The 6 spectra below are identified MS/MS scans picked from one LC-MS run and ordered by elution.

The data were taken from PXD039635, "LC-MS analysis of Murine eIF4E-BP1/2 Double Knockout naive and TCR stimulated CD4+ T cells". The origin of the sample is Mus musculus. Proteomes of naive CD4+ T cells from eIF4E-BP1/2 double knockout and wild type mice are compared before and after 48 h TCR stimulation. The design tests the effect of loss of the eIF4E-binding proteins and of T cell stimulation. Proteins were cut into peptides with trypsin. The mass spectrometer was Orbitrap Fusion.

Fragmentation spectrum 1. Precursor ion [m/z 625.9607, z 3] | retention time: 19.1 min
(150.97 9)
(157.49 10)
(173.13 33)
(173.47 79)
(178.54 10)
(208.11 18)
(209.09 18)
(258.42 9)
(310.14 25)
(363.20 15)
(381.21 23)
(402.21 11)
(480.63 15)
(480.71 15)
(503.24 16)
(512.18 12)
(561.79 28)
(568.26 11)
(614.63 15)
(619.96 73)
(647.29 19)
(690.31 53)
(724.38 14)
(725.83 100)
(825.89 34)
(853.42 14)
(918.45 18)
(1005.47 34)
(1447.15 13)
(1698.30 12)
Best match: QPTVASSAESDEENRQK (confidence 0.90)
Precursor error: -0.2 ppm | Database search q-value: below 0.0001 | Source protein: DNA-binding protein SATB1 (Satb1, Q60611) | Species: Mus musculus | Measured neutral mass: 1874.860 Da
Peak labels:
| m/z | ion |
|---|---|
| 208.11 | b2-H2O |
| 209.09 | b2-NH3 |
| 310.14 | b3-NH3 |
| 402.21 | y6++ |
| 503.24 | y8++ |
| 619.96 | parent-H2O+++ |
| 690.31 | y12++ |
| 724.38 | b8-H2O |
| 725.83 | y13++ |
| 825.89 | y15++ |
| 853.42 | b9-H2O |
| 918.45 | y7 |
| 1005.47 | y8 |

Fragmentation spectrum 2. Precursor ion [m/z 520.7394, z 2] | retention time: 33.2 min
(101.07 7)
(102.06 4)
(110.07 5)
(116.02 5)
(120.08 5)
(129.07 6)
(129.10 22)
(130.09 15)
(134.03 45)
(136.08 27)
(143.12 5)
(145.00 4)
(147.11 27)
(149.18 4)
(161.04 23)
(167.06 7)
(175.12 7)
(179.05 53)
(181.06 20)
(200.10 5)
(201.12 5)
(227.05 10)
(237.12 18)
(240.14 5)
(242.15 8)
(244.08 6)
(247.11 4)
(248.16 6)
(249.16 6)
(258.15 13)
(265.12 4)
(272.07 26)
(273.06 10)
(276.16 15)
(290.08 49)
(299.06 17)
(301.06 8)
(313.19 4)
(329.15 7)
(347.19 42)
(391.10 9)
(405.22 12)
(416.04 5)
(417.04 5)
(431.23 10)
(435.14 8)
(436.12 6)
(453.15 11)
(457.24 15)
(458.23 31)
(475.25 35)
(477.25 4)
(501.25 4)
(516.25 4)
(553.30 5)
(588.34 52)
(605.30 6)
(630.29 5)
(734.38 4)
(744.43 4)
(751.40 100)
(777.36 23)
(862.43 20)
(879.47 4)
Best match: C(cm)QYLQAEK (confidence 0.99)
Precursor error: -0.2 ppm | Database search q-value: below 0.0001 | Source protein: Myosin-9 (Myh9, Q8VDD5) | Species: Mus musculus | Measured neutral mass: 1039.464 Da
Peak labels:
| m/z | ion |
|---|---|
| 101.07 | imm. Q |
| 102.06 | imm. E |
| 129.10 | y1-H2O |
| 130.09 | y1-NH3 |
| 134.03 | a1 |
| 136.08 | imm. Y |
| 147.11 | y1 |
| 200.10 | int(QA) |
| 242.15 | int(LQ) |
| 258.15 | y2-H2O |
| 272.07 | b2-H2O |
| 273.06 | b2-NH3 |
| 276.16 | y2 |
| 290.08 | b2 |
| 313.19 | int(LQA) |
| 329.15 | int(QAE) |
| 347.19 | y3 |
| 405.22 | int(QYL) |
| 431.23 | y7-H2O++ |
| 435.14 | b3-H2O |
| 436.12 | b3-NH3 |
| 453.15 | b3 |
| 457.24 | y4-H2O |
| 458.23 | y4-NH3 |
| 475.25 | y4 |
| 588.34 | y5 |
| 734.38 | y6-NH3 |
| 751.40 | y6 |
| 862.43 | y7-NH3 |
| 879.47 | y7 |

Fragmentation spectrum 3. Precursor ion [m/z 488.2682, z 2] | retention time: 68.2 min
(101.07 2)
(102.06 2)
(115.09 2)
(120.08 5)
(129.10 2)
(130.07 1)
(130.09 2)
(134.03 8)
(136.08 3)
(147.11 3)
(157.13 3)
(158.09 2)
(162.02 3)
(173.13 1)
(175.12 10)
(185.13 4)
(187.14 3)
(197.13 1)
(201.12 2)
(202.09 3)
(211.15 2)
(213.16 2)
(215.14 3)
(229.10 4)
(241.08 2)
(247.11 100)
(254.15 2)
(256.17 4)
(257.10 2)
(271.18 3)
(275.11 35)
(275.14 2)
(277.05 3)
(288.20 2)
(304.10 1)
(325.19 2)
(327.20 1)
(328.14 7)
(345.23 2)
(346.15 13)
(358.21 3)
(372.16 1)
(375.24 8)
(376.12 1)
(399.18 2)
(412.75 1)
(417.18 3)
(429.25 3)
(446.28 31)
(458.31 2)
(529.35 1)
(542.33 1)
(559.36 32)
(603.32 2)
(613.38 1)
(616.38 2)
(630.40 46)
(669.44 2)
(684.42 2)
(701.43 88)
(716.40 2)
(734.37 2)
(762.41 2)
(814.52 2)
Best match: C(cm)LAALASLR (confidence 0.99)
Precursor error: -0.1 ppm | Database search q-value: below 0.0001 | Source protein: Interleukin enhancer-binding factor 3 (Ilf3, Q9Z1X4) | Species: Mus musculus | Measured neutral mass: 974.522 Da
Peak labels:
| m/z | ion |
|---|---|
| 134.03 | a1 |
| 157.13 | int(LA-CO) |
| 158.09 | y1-NH3 |
| 173.13 | int(SL-CO) |
| 175.12 | y1 |
| 185.13 | int(LA) |
| 201.12 | int(SL) |
| 247.11 | a2 |
| 256.17 | int(LAA) |
| 257.10 | b2-H2O |
| 271.18 | y2-NH3 |
| 275.11 | b2 |
| 288.20 | y2 |
| 327.20 | int(AALA) |
| 328.14 | b3-H2O |
| 346.15 | b3 |
| 358.21 | y3-NH3 |
| 375.24 | y3 |
| 399.18 | b4-H2O |
| 417.18 | b4 |
| 429.25 | y4-NH3 |
| 446.28 | y4 |
| 542.33 | y5-NH3 |
| 559.36 | y5 |
| 630.40 | y6 |
| 701.43 | y7 |
| 814.52 | y8 |

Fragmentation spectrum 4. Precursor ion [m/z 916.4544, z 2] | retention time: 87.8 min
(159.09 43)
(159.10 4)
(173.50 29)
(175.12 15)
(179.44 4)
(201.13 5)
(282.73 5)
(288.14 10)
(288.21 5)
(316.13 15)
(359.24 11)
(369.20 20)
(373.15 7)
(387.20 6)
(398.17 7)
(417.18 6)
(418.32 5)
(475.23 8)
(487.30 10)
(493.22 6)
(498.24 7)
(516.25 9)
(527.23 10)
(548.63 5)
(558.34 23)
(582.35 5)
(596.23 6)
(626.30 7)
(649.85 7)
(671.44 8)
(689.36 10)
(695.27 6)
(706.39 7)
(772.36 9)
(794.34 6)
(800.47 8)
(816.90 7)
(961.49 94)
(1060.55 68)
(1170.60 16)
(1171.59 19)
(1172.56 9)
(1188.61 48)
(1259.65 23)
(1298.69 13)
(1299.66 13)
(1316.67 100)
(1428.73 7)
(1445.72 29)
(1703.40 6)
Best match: VTWEGAQVC(cm)ELAQALR (confidence 0.99)
Precursor error: +0.4 ppm | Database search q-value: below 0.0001 | Source protein: Proto-oncogene vav (Vav1, P27870) | Species: Mus musculus | Measured neutral mass: 1830.894 Da
Peak labels:
| m/z | ion |
|---|---|
| 159.09 | imm. W |
| 175.12 | y1 |
| 201.13 | b2 |
| 288.14 | int(TW) |
| 288.21 | y2 |
| 316.13 | int(WE) |
| 359.24 | y3 |
| 369.20 | b3-H2O |
| 373.15 | int(WEG) |
| 387.20 | b3 |
| 487.30 | y4 |
| 498.24 | b4-H2O |
| 516.25 | b4 |
| 558.34 | y5 |
| 626.30 | b6-H2O |
| 772.36 | b7 |
| 800.47 | y7 |
| 961.49 | y8 |
| 1060.55 | y9 |
| 1170.60 | y10-H2O |
| 1171.59 | y10-NH3 |
| 1188.61 | y10 |
| 1259.65 | y11 |
| 1316.67 | y12 |
| 1445.72 | y13 |

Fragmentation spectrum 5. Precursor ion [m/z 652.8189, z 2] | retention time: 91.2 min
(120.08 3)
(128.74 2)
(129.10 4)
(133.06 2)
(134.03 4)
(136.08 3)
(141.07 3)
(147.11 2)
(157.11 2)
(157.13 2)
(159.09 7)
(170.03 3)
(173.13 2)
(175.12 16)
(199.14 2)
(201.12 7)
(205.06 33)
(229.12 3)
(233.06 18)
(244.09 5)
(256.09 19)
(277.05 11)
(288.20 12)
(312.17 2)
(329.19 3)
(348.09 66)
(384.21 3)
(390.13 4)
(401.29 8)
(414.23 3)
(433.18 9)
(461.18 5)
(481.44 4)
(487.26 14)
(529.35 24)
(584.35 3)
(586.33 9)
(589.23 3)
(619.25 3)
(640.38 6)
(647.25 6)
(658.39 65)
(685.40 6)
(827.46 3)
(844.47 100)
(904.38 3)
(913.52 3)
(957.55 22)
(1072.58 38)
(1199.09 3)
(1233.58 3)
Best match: AC(cm)DLWEQILR (confidence 0.99)
Precursor error: +0.1 ppm | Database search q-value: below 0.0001 | Source protein: Tetratricopeptide repeat protein 38 (Ttc38, A3KMP2) | Species: Mus musculus | Measured neutral mass: 1303.623 Da
Peak labels:
| m/z | ion |
|---|---|
| 157.11 | y1-H2O |
| 159.09 | imm. W |
| 175.12 | y1 |
| 201.12 | int(DL-CO) |
| 205.06 | a2 |
| 229.12 | int(DL) |
| 233.06 | b2 |
| 277.05 | int(C(cm)D) |
| 288.20 | y2 |
| 348.09 | b3 |
| 390.13 | int(C(cm)DL) |
| 401.29 | y3 |
| 414.23 | y6-NH3++ |
| 433.18 | a4 |
| 461.18 | b4 |
| 529.35 | y4 |
| 640.38 | y5-H2O |
| 647.25 | b5 |
| 658.39 | y5 |
| 844.47 | y6 |
| 957.55 | y7 |
| 1072.58 | y8 |

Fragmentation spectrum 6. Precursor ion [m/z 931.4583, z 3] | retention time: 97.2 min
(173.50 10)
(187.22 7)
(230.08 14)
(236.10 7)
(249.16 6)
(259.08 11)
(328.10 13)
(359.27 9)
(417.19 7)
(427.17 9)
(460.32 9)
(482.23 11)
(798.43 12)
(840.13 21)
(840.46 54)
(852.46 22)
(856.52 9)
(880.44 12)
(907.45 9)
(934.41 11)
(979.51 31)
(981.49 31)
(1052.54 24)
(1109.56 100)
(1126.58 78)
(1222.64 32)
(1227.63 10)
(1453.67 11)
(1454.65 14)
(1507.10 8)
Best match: DNVPFHGLVFPC(cm)SVLGAEDNYTLVK (confidence 0.90)
Precursor error: +0.1 ppm | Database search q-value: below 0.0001 | Source protein: Methionine--tRNA ligase, cytoplasmic (Mars1, Q68FL6) | Species: Mus musculus | Measured neutral mass: 2791.353 Da
Peak labels:
| m/z | ion |
|---|---|
| 230.08 | b2 |
| 259.08 | int(PC(cm)) |
| 359.27 | y3 |
| 460.32 | y4 |
| 852.46 | y7 |
| 880.44 | b8 |
| 907.45 | y16++ |
| 979.51 | b9 |
| 981.49 | y8 |
| 1052.54 | y9 |
| 1109.56 | y10 |
| 1126.58 | b10 |
| 1222.64 | y11 |
| 1453.67 | b13-H2O |
| 1454.65 | b13-NH3 |